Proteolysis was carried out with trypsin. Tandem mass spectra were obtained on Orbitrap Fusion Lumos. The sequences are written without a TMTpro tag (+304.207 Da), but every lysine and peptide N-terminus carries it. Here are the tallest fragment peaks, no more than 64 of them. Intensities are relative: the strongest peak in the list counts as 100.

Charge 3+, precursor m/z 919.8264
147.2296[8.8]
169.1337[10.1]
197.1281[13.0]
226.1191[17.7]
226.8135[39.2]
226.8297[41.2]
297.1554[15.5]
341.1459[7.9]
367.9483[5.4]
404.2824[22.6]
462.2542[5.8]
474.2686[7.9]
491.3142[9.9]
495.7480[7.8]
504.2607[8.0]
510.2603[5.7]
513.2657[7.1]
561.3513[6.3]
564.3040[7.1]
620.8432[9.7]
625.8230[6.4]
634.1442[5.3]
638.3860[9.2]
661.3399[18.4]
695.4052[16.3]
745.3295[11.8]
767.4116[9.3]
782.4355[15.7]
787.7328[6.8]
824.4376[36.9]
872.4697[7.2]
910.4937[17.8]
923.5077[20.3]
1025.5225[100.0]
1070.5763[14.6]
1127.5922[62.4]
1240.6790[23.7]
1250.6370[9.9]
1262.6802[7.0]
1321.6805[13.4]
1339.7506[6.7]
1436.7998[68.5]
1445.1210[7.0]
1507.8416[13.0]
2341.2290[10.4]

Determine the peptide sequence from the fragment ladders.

Precursor record: m/z 919.8264 | charge 3+ | neutral mass 2756.457 Da.

Series: y; read from: C-terminus; start: water plus a proton (19.018):
y 474.2686: +455.2508 = a gap, not read here
y 767.4116: +293.1430 = a gap consistent with H + R
y 824.4376: +57.0260 = G
y 923.5077: +99.0701 = V
y 1070.5763: +147.0686 = F
y 1127.5922: +57.0159 = G
y 1240.6790: +113.0868 = L/I
y 1339.7506: +99.0716 = V
y 1436.7998: +97.0492 = P
y 1507.8416: +71.0418 = A
MH+ - last y ion: 1249.62 = a gap, not read here

We read the b series from the N-terminus, starting from a proton (1.007):
b1 404.2824: +403.2751 = V with the terminal +304.21
b2 491.3142: +87.0318 = S
b3 638.3860: +147.0718 = F
b4 695.4052: +57.0192 = G
b5 782.4355: +87.0303 = S
b6 910.4937: +128.0582 = Q
b7 1025.5225: +115.0288 = D
b9 1250.6370: +225.1145 = a gap consistent with P + Q
b10 1321.6805: +71.0435 = A
b 2341.2290: +1019.5485 = a gap, not read here
From: last b ion; to: whole peptide (MH+ - H2O); difference: 398.23 = a gap, not read here

b 2341.2290 plus y 474.2686 differs from the neutral mass plus two protons by 57.03 = G

The steps fix VSFGSQD[225.1145 Da]APVLGFVG[293.1430 Da]G[398.23 Da], where a mass stands for residues that they leave open. L is written for L/I.

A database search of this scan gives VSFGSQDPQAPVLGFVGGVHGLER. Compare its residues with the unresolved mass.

PQ accounts for the 225.1145 gap (calc. 225.111).
GVH accounts for the 293.1430 gap (calc. 293.149).
LER accounts for the 398.23 gap (calc. 398.228).
Calculated mass 2756.457 Da; observed 2756.457 Da.

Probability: 0.99
Explained peaks: 474.2686 is y4, 767.4116 is y7, 824.4376 is y8, 923.5077 is y9, 462.2542 is y9++, 1070.5763 is y10, 1127.5922 is y11, 564.3040 is y11++, 1240.6790 is y12, 620.8432 is y12++, 1339.7506 is y13, 1436.7998 is y14, 1507.8416 is y15, 404.2824 is b1, 491.3142 is b2, 638.3860 is b3, 695.4052 is b4, 782.4355 is b5, 910.4937 is b6, 1025.5225 is b7, 1250.6370 is b9, 1321.6805 is b10, 2341.2290 is b21, 169.1337 is internal PV-CO, 197.1281 is internal PV, 226.1191 is internal PQ, 297.1554 is internal PQA, 341.1459 is internal QDP